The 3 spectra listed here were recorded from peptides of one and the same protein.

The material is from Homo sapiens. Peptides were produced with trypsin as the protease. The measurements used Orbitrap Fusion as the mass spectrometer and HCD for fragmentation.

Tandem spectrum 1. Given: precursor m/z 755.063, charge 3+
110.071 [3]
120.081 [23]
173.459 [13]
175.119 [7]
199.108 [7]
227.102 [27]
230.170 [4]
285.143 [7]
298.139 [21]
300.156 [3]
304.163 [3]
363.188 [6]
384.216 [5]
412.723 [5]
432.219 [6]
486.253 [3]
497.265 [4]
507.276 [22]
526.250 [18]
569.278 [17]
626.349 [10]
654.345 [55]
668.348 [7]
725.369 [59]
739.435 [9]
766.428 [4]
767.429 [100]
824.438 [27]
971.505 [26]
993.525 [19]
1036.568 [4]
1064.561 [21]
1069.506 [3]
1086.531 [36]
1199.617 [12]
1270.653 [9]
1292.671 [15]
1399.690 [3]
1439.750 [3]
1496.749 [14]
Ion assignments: 175.119 (y1 +R) | 304.163 (y2 +E) | 432.219 (y3 +Q) | 569.278 (y4 +H) | 285.143 (y4^2) | 668.348 (y5 +V) | 725.369 (y6 +G) | 363.188 (y6^2) | 824.438 (y7 +V) | 412.723 (y7^2) | 971.505 (y8 +F) | 486.253 (y8^2) | 1086.531 (y9 +D) | 1199.617 (y10 +L) | 1270.653 (y11 +A) | 1399.690 (y12 +E) | 1496.749 (y13 +P) | 507.276 (b2 +(tmt)-YN) | 654.345 (b3 +F) | 767.429 (b4 +L) | 993.525 (b6 +PE) | 1064.561 (b7 +A) | 1292.671 (b9 +LD) | 1439.750 (b10 +F) | 1069.506 (y9-NH3) | 626.349 (a3) | 739.435 (a4) | 1036.568 (a7) | 199.108 (int(PE-CO)) | 227.102 (int(PE)) | 298.139 (int(PEA)) | 300.156 (int(ALD)) | 526.250 (int(PEALD)) | 110.071 (immonium H) | 120.081 (immonium F) | 230.170 (tag ion)
Plausible peptides:
#1 (tmt)-YNFLPEALDFVGVHQER, 99%

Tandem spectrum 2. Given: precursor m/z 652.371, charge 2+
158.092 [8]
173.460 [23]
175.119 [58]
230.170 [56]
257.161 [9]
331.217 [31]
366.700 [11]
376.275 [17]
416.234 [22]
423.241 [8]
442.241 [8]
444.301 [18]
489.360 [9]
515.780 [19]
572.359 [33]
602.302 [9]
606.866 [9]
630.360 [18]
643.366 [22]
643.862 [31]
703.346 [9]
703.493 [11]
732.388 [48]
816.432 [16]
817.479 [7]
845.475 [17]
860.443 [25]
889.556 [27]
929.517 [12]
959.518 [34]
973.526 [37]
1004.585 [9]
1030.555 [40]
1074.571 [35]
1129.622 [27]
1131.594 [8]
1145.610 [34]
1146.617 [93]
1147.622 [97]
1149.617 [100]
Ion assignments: 175.119 (y1 +R) | 860.443 (y7) | 973.526 (y8 +L) | 331.217 (b1 +(tmt)-T) | 444.301 (b2 +L) | 572.359 (b3 +Q) | 732.388 (b4 +C(cam)) | 845.475 (b5 +L) | 959.518 (b6 +N) | 1030.555 (b7 +A) | 1129.622 (b8 +V) | 158.092 (y1-NH3) | 257.161 (y2-NH3) | 442.241 (y4-NH3) | 817.479 (a5) | 643.366 (precursor-H2O^2) | 643.862 (precursor-NH3^2) | 230.170 (tag ion)
Plausible peptides:
#1 (tmt)-TLQC(cam)LNAVR, 99%
Probably co-isolated: (tmt)-ADGETILK(tmt), charge 2, m/z 652.90; its peaks: 376.275 (y1) | 416.234 (b2) | 489.360 (y2) | 602.302 (b4) | 703.346 (b5) | 703.493 (y4) | 816.432 (b6) | 889.556 (y6) | 929.517 (b7) | 1004.585 (y7)

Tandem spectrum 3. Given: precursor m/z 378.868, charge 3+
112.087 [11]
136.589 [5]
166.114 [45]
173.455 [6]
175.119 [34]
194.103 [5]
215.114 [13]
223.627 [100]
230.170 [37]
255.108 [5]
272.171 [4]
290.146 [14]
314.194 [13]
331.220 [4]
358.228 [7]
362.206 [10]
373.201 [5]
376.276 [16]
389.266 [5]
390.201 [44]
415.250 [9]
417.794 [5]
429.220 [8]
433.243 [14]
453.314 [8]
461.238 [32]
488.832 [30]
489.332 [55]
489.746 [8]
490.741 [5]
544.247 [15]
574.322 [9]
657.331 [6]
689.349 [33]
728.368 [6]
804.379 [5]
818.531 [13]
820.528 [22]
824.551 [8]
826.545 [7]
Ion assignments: 175.119 (y1 +R) | 331.220 (y2 +R) | 166.114 (y2^2) | 223.627 (y3^2 +D) | 373.201 (y6^2 +ALD) | 390.201 (b1 +(tmt)-C(cam)) | 461.238 (b2 +A) | 574.322 (b3 +L) | 689.349 (b4 +D) | 804.379 (b5 +D) | 314.194 (y2-NH3) | 429.220 (y3-NH3) | 215.114 (y3-NH3^2) | 544.247 (y4-NH3) | 657.331 (y5-NH3) | 728.368 (y6-NH3) | 362.206 (a1) | 433.243 (a2) | 112.087 (immonium R-NH3) | 230.170 (tag ion)
Plausible peptides:
#1 (tmt)-C(cam)ALDDRR, 99%

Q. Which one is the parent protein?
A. Nucleoporin NUP188 (NUP188, Q5SRE5).